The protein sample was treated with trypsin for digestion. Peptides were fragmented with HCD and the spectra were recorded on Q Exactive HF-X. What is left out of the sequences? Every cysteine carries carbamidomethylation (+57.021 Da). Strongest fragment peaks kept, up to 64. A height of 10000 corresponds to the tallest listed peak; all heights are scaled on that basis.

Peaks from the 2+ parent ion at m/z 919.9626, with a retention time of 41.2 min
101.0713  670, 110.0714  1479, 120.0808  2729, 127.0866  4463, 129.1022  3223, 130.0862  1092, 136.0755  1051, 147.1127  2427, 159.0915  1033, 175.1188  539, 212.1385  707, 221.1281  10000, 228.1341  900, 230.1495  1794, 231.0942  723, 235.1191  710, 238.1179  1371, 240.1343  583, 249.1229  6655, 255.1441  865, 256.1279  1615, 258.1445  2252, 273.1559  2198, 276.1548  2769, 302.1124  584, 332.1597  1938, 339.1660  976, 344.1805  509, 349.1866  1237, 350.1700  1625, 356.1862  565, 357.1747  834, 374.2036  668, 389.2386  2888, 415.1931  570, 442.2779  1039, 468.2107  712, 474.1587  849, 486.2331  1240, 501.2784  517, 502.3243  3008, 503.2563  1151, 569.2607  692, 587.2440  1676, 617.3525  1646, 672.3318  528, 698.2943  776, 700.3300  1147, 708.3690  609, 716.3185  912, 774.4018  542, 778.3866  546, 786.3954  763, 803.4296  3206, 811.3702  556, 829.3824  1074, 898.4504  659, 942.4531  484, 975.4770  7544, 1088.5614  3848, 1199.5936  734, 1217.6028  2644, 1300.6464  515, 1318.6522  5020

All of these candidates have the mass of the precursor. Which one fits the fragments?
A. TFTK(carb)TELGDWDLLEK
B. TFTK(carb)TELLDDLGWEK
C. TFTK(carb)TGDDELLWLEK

Answer: A (TFTK(carb)TELGDWDLLEK).

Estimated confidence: fairly high
Labelled peaks: 120.08 immonium F | 129.10 y1-H2O | 130.09 y1-NH3 | 147.11 y1 | 159.09 immonium W | 221.13 a2 | 249.12 b2 | 255.14 internal TK(carb)-H2O | 258.14 y2-H2O | 273.16 internal TK(carb) | 276.15 y2 | 302.11 internal DW | 332.16 b3-H2O | 344.18 internal TEL | 350.17 b3 | 374.20 internal TK(carb)T | 389.24 y3 | 474.16 internal GDWD | 502.32 y4 | 503.26 b4-H2O | 617.35 y5 | 786.40 y6-NH3 | 803.43 y6 | 975.48 y8 | 1088.56 y9 | 1199.59 y10-H2O | 1217.60 y10 | 1300.65 y11-H2O | 1318.65 y11